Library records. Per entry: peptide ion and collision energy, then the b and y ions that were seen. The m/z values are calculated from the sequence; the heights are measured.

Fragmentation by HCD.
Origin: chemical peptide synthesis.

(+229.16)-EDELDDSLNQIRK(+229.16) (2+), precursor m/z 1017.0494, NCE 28
359.213 18 b1
376.276 30 y1
474.240 65 b2
532.377 11 y2
544.343 38 y7++
601.856 37 y8++
603.282 22 b3
645.461 7 y3
715.912 9 y10++
716.366 16 b4
773.519 6 y4
780.433 58 y11++
829.415 16 b12++
831.393 93 b5
837.947 25 y12++
887.562 4 y5
946.420 100 b6
1033.452 6 b7
1087.678 90 y7
1202.705 40 y8
1317.732 5 y9
1559.859 6 y11

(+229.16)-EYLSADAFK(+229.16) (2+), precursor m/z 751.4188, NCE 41
359.213 100 b1
376.276 55 y1
522.276 83 b2
523.344 32 y2
594.381 84 y3
635.360 43 b3
709.408 15 y4
722.392 36 b4
780.445 16 y5
793.429 11 b5
867.477 28 y6
908.456 79 b6
979.493 28 b7
980.561 13 y7
1126.562 6 b8
1143.625 17 y8

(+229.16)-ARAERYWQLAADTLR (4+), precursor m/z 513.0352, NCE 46
175.119 100 y1
229.158 12 b2++
271.835 18 b5+++
288.203 14 y2
301.207 7 b1
326.189 4 b6+++
329.198 10 b4++
380.222 1 y7++
388.215 9 b7+++
389.251 86 y3
407.248 13 b5++
430.902 33 b8+++
444.251 2 y8++
457.308 2 b2
468.596 16 b9+++
488.780 13 b6++
492.275 13 b10+++
504.278 27 y4
515.954 3 b11+++
554.297 17 b12+++
575.315 40 y5
581.820 38 b7++
645.849 23 b8++
646.352 52 y6
657.388 6 b4
702.391 5 b9++
737.909 4 b10++
759.436 14 y7
773.428 2 b11++
830.941 7 b12++
887.495 2 y8
1073.574 2 y9